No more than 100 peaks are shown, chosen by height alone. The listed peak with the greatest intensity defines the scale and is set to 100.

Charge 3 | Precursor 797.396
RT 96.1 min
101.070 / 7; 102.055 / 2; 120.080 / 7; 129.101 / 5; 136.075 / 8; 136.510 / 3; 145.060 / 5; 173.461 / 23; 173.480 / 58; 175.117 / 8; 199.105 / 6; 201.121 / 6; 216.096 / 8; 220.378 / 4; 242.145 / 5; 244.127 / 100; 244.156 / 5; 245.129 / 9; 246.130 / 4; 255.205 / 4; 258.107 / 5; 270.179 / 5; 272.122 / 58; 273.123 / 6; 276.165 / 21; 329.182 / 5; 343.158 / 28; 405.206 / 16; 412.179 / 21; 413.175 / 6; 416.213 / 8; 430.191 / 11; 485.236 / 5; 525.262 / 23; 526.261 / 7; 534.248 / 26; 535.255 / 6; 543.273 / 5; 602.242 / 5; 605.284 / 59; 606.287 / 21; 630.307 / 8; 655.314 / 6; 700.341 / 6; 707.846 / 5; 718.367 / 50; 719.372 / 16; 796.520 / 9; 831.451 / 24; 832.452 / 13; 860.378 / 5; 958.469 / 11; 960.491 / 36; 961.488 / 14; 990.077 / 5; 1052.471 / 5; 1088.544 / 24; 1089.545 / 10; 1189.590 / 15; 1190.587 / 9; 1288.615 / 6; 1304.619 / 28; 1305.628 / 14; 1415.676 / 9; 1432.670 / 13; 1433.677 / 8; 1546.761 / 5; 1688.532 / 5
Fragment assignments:
* 101.07 = imm Q
* 102.06 = imm E
* 145.06 = a1
* 175.12 = y1
* 201.12 = int. SL
* 216.10 = int. SQ
* 244.13 = a2
* 245.13 = a2 isotope
* 246.13 = a2 2nd isotope
* 258.11 = int. QE
* 272.12 = b2
* 273.12 = b2 isotope
* 276.17 = y2
* 343.16 = b3
* 405.21 = y3
* 412.18 = b4-H2O
* 416.21 = int. LSSQ
* 430.19 = b4
* 525.26 = b5-H2O
* 526.26 = b5-H2O isotope
* 534.25 = y4
* 535.26 = y4 isotope
* 543.27 = b5
* 605.28 = y5
* 606.29 = y5 isotope
* 630.31 = b6
* 707.85 = y12-H2O++
* 718.37 = y6
* 719.37 = y6 isotope
* 831.45 = y7
* 832.45 = y7 isotope
* 958.47 = b9
* 960.49 = y8
* 961.49 = y8 isotope
* 1088.54 = y9
* 1089.55 = y9 isotope
* 1189.59 = y10
* 1190.59 = y10 isotope
* 1304.62 = y11
* 1305.63 = y11 isotope
* 1432.67 = y12
* 1433.68 = y12 isotope
Ranked matches:
* [+57.0215]-DVASLSSQLQDTQELLAEETR, probability 65%
* D[+57.0215]VASLSSQLQDTQELLAEETR, probability 5%
The fragments leave the site open.
Measured neutral mass: 2389.166 Da

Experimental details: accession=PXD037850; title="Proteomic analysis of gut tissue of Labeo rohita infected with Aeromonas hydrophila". Organism: Labeo rohita. Sample details: material: intestine tissue; treatment: vehicle (PBS injection); time: 48 hours post infection. Digestion enzyme: trypsin. Instrument used: Orbitrap Fusion. Fragmentation used: HCD.